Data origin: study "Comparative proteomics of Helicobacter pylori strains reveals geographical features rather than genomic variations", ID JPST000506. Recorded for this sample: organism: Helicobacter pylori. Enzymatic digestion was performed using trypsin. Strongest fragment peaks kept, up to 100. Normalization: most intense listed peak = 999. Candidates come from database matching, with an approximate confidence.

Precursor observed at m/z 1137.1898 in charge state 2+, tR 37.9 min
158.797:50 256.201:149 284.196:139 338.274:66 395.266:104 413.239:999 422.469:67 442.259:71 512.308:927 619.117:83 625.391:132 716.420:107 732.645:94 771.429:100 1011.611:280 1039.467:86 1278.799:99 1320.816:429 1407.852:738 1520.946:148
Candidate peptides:
1. [+57.0215]-IIEVLQISPIVPVVVIEDIK: 40%
Measured neutral mass: 2272.365 Da
Fragment ions: a2 at 256.201 | b2 at 284.196 | VPVV internal at 395.266 | b3 at 413.239 | b4 at 512.308 | b5 at 625.391 | y6 at 716.420 | y9 at 1011.611 | y12 at 1320.816 | y13 at 1407.852 | y14 at 1520.946